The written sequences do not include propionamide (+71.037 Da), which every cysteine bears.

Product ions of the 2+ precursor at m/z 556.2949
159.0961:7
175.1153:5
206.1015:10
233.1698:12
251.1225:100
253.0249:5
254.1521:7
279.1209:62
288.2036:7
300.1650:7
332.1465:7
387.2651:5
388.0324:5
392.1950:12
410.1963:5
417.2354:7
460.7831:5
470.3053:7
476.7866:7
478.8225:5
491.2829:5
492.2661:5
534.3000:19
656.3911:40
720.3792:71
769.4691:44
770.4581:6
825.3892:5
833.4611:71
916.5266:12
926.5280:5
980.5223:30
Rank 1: MFLWM(ox)VIR
Confidence: 0.50
Lower-ranked matches: MFLWM(ox)VLR, 0.50
These differ only by I and L, which have the same mass.
Observed mass: 1110.575 Da
Labelled peaks, taking the likeliest candidate: 251.1225 (a2), 833.4611 (y6), 720.3792 (y5), 769.4691 (y6-CH4SO), 980.5223 (y7), 534.3000 (y4), 392.1950 (b3), 916.5266 (y7-CH4SO), 288.2036 (y2), 300.1650 (internal LW), 417.2354 (y6 2+), 470.3053 (y4-CH4SO), 175.1153 (y1), 387.2651 (y3)

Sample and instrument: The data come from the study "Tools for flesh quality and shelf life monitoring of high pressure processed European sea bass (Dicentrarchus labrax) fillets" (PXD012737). Organism(s): Dicentrarchus labrax. The study tests how high pressure processing (600 MPa, 25 °C, 5 min) affects the quality and shelf life of European sea bass fillets stored at 2 °C, compared with unprocessed control fillets. Label-free SWATH-MS proteomics was run on pooled myofibrillar and sarcoplasmic protein extracts from control and processed fillets after short-term and long-term storage. The sample: run type: pooled QC. Digested with trypsin. Run on TripleTOF 5600.